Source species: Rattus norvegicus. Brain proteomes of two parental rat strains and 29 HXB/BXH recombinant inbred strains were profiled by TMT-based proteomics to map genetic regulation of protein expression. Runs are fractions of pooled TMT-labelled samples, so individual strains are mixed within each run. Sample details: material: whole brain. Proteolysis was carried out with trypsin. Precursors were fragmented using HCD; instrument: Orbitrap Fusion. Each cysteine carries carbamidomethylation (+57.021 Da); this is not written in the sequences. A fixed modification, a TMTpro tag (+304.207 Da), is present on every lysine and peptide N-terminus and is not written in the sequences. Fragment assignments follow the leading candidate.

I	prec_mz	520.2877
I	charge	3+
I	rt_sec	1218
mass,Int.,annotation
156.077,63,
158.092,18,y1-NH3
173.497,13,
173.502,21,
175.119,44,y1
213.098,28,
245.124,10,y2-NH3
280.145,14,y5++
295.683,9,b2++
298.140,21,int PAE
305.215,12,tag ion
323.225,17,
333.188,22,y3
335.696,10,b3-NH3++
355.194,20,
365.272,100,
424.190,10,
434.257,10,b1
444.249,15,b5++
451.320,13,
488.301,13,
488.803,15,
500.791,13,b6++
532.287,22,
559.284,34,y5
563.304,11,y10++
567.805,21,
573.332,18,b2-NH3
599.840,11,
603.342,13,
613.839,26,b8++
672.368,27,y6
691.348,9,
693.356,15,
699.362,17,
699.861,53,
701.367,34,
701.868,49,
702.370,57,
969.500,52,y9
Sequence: ERPAELPEASR, probability 0.99
PTMs: only the fixed ones | Molecular formula: C60[13C]7H112N18[15N]2O22 | Theoretical neutral mass: 1557.8436 Da | Intensity explained: 37% | Backbone bonds with an ion: 6 of 10 | Residues the ladder does not order: P3-E5, P7-E8, A9-S10